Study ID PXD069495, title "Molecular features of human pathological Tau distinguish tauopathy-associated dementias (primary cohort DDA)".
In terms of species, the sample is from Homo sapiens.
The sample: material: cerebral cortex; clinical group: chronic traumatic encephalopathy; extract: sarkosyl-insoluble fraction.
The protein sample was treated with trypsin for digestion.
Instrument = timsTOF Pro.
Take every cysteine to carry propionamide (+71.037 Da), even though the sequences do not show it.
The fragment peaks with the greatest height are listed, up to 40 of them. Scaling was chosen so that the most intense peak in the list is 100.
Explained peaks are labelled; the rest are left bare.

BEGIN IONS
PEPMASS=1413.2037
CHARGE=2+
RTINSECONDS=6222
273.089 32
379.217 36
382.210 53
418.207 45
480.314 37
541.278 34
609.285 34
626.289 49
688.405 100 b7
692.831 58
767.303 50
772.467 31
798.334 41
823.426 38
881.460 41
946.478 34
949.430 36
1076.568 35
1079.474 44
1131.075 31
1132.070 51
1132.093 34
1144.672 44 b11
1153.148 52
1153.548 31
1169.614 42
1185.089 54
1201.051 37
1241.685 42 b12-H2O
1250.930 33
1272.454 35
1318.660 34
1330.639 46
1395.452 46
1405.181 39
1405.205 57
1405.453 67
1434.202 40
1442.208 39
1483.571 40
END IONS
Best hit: ALGAIVYITEIDPICALQACMDGFR - 0.60; or EGSPRDNPTAQQIMQLLREM[Oxidation]QNPR - 0.10; or anything else - 0.30
Measured neutral mass: 2824.393 Da